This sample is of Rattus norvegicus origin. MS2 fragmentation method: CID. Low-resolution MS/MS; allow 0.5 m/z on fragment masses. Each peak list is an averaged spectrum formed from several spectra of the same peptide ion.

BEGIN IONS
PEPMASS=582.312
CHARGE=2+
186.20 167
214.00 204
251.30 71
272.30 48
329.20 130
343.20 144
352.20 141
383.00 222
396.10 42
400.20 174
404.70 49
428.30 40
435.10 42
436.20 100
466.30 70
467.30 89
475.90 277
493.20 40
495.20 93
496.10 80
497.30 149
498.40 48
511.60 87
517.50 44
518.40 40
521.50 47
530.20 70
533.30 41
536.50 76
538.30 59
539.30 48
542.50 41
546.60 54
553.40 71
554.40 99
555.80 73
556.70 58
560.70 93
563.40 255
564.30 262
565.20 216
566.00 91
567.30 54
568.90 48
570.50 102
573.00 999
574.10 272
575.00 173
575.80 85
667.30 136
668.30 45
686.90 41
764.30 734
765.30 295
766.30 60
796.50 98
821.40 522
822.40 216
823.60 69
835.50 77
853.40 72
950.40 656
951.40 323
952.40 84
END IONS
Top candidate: NVVEQPPGAPR
ID confidence: high
Next best: nothing close
PTMs: none | Theoretical neutral mass: 1162.6095 Da | Cleavages seen: 4 of 10 | Residues whose order the peaks leave open: N1-V2, V3-P6, A9-R11
Labelled peaks: a2+ at 186.20; b2+ at 214.00; y3+ at 343.20; y4+ at 400.20; y9++ at 475.90; y5+ at 497.30; y5+ iso1 at 498.40; prec-H2O++ at 573.00; b6+ at 667.30; b6+ iso1 at 668.30; b7+ at 764.30; b7+ iso1 at 765.30; b8+ at 821.40; b8+ iso1 at 822.40; y9+ at 950.40; y9+ iso1 at 951.40